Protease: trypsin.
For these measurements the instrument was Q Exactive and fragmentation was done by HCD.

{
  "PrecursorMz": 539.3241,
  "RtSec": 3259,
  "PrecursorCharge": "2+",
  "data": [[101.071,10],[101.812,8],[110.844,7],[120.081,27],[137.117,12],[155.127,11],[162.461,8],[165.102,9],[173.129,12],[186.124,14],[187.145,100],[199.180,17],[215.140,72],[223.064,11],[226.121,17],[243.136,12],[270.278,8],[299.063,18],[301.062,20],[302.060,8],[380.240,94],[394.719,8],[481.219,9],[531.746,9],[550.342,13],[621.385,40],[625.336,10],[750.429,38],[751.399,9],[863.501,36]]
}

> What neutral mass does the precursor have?
Using (m/z − 1.00728) × 2, the mass is 1076.634 Da.

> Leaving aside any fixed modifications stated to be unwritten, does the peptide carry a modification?
Yes, list a heavy SILAC label on K10.

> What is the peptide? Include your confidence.
1. TLIEAGLPQK(+8) (confidence 0.99)

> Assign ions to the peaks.
101.071 [Imm-Q], 137.117 [y1-H2O], 155.127 [y1], 187.145 [a2], 215.140 [b2], 226.121 [int(PQ)], 243.136 [int(IE)], 380.240 [y3], 550.342 [y5], 621.385 [y6], 750.429 [y7], 863.501 [y8]